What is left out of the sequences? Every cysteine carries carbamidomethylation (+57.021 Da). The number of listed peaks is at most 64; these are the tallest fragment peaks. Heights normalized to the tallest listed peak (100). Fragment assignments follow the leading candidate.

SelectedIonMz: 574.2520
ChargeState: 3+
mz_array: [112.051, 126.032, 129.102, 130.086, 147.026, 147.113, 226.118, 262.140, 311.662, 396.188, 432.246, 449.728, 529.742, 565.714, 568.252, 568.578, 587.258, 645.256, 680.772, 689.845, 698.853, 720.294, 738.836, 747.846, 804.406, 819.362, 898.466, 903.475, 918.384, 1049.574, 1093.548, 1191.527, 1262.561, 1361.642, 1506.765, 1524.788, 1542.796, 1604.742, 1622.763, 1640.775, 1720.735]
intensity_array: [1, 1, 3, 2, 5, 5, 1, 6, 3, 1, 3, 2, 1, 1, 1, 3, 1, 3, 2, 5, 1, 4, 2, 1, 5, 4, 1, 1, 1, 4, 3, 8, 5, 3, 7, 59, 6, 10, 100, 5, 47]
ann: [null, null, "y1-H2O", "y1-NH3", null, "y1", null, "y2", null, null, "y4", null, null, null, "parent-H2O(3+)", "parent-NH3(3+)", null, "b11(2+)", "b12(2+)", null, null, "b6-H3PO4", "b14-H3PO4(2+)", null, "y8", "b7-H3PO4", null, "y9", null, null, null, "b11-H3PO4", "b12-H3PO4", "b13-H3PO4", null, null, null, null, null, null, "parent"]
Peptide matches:
1) RGS(+79.97)RNS(+79.97)VGSLDAVDK	0.90
Modified residues: phosphorylation on S3 and phosphorylation on S6; Molecular formula: C62H111N23O30P2; Theoretical neutral mass: 1719.7342 Da; Mass error: -0.0 ppm; Matched intensity: 33%; Cleavages seen: 6 of 14; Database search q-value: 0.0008; Observed mass: 1719.734 Da; Order taken from the database: R1-S6, G8-D11

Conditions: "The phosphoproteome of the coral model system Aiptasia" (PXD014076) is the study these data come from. In terms of species, the sample is from Exaiptasia diaphana. Urea lysis, FASP trypsin/Lys-C digestion, high pH reversed-phase fractionation, TiO2 phosphopeptide enrichment, nanoLC on C18 with Q Exactive HF (DDA) or Orbitrap Fusion Lumos (DIA). Sample conditions: material: whole anemones; extract: TiO2 phosphopeptide enrichment after high pH fractionation. Protease used: trypsin. Fragment peaks have been charge-reduced to 1+ wherever their charge could be determined.